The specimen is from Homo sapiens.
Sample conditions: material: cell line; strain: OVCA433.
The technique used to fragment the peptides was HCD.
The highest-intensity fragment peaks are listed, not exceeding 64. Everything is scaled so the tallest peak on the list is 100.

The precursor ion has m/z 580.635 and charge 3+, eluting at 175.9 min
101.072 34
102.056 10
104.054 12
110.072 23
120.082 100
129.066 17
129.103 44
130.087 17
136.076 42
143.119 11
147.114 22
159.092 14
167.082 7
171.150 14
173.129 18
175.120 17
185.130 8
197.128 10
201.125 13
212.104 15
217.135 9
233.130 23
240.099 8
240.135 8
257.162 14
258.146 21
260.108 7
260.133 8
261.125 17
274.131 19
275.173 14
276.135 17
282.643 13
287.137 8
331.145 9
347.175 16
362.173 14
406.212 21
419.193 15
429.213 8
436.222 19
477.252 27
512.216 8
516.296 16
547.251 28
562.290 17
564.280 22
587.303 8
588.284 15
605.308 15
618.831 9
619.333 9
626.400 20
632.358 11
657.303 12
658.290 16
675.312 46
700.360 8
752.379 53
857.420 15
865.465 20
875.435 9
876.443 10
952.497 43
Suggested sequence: PYTGQQISLFQAMQK
Chance of being right: 99%
Alternative assignments: none close
Mods: none
Formula: C78H122N20O23S
Calculated mass: 1738.8712 Da
Precursor neutral mass: 1738.883 Da
Order taken from the database: P1-Y2
Peak identities:
imm F: 120.082
y6: 752.379
b6: 675.312
y1-H2O: 129.103
y8: 952.497
imm Y: 136.076
imm Q: 101.072
b5: 547.251
y4: 477.252
a2: 233.130
y1: 147.114
y2-NH3: 258.146
y3: 406.212
y7: 865.465
internal IS-CO: 173.129
internal FQ: 276.135
y1-NH3: 130.087
b2: 261.125
b6-NH3: 658.290
internal FQA: 347.175
b4: 419.193
y5: 605.308
b8-H2O: 857.420
y5-NH3: 588.284
y2: 275.173
b3: 362.173
y2-H2O: 257.162
internal IS: 201.125
b6-H2O: 657.303
imm M: 104.054
internal QAM: 331.145
b8: 875.435
internal TGQ: 287.137
internal MQ: 260.108